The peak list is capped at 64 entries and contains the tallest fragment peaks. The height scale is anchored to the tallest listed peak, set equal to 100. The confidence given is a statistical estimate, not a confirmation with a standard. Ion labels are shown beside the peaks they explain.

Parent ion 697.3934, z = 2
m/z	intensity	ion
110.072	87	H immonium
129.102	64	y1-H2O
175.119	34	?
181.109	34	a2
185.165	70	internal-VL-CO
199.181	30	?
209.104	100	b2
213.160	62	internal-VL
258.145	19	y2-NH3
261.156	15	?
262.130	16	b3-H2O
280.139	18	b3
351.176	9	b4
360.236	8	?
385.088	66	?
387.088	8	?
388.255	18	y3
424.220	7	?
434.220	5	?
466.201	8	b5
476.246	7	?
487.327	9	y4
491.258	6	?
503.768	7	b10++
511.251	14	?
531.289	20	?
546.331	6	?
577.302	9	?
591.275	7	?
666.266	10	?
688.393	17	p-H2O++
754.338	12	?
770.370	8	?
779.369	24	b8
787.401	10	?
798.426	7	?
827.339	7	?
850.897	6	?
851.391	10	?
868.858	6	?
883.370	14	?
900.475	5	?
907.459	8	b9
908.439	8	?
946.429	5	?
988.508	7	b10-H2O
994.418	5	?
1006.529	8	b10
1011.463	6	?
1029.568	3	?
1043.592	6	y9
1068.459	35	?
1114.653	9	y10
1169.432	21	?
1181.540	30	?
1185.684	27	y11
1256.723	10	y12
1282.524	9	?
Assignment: HAAADEALKVLQK
Confidence: 99%
PTMs: none | Elemental formula: C61H104N18O19 | Theoretical neutral mass: 1392.7725 Da | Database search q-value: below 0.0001 | Protein: NF-kappa-B-repressing factor (Nkrf, Q8BY02) | Protein positions: 399-411

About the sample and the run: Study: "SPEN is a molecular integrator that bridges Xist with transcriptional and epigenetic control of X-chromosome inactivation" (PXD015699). Species: Mus musculus. Nuclear extracts from 50 million cells, sonication and Benzonase digestion, overnight GFP-trap magnetic agarose immunoprecipitation, five washes. Sample details: material: nuclear extract; extract: GFP-trap immunoprecipitate. The enzyme used for digestion was trypsin. Setup: Q Exactive HF-X, HCD.